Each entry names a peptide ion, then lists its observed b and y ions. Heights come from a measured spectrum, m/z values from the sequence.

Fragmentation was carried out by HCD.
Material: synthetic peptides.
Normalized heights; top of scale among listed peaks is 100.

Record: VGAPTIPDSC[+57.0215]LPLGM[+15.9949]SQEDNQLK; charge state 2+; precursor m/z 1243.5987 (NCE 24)
	m/z 260.1969 intensidad 6 y2
	m/z 426.2347 intensidad 14 b5
	m/z 502.2984 intensidad 9 y4
	m/z 539.3188 intensidad 100 b6
	m/z 617.3253 intensidad 9 y5
	m/z 751.3985 intensidad 7 b8
	m/z 961.4585 intensidad 11 y8
	m/z 974.4430 intensidad 51 y17++
	m/z 1030.9850 intensidad 9 y18++
	m/z 1111.5452 intensidad 23 b11
	m/z 1130.0353 intensidad 82 y20++
	m/z 1165.5154 intensidad 19 y10
	m/z 1165.5538 intensidad 19 y21++
	m/z 1194.0645 intensidad 5 y22++
	m/z 1321.6820 intensidad 6 b13
	m/z 1375.6522 intensidad 54 y12
	m/z 1488.7363 intensidad 7 y13
	m/z 1735.7990 intensidad 13 y15
	m/z 1850.8259 intensidad 4 y16
	m/z 1947.8787 intensidad 89 y17

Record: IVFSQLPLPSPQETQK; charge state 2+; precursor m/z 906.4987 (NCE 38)
	m/z 147.1128 intensidad 19 y1
	m/z 213.1598 intensidad 72 b2
	m/z 275.1714 intensidad 4 y2
	m/z 360.2282 intensidad 18 b3
	m/z 376.2191 intensidad 7 y3
	m/z 447.2602 intensidad 7 b4
	m/z 505.2617 intensidad 16 y4
	m/z 575.3188 intensidad 12 b5
	m/z 688.4028 intensidad 3 b6
	m/z 730.3730 intensidad 100 y6
	m/z 817.4050 intensidad 16 y7
	m/z 914.4578 intensidad 93 y8
	m/z 1027.5419 intensidad 11 y9
	m/z 1124.5946 intensidad 52 y10
	m/z 1237.6787 intensidad 7 y11

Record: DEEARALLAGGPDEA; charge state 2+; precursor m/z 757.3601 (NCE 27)
	m/z 219.0975 intensidad 3 y2
	m/z 245.0768 intensidad 9 b2
	m/z 334.1245 intensidad 1 y3
	m/z 374.1194 intensidad 5 b3
	m/z 431.1772 intensidad 44 y4
	m/z 445.1565 intensidad 1 b4
	m/z 485.2536 intensidad 1 b9++
	m/z 488.1987 intensidad 22 y5
	m/z 513.7643 intensidad 2 b10++
	m/z 542.2751 intensidad 4 b11++
	m/z 545.2202 intensidad 33 y6
	m/z 590.8015 intensidad 1 b12++
	m/z 601.2576 intensidad 10 b5
	m/z 616.2573 intensidad 37 y7
	m/z 648.3149 intensidad 4 b13++
	m/z 672.2947 intensidad 7 b6
	m/z 712.8362 intensidad 6 b14++
	m/z 729.3414 intensidad 15 y8
	m/z 785.3788 intensidad 44 b7
	m/z 842.4254 intensidad 2 y9
	m/z 898.4629 intensidad 93 b8
	m/z 913.4625 intensidad 3 y10
	m/z 969.5000 intensidad 100 b9
	m/z 1026.5215 intensidad 42 b10
	m/z 1069.5636 intensidad 3 y11
	m/z 1083.5430 intensidad 56 b11
	m/z 1140.6007 intensidad 5 y12
	m/z 1180.5957 intensidad 1 b12
	m/z 1269.6433 intensidad 2 y13
	m/z 1295.6227 intensidad 10 b13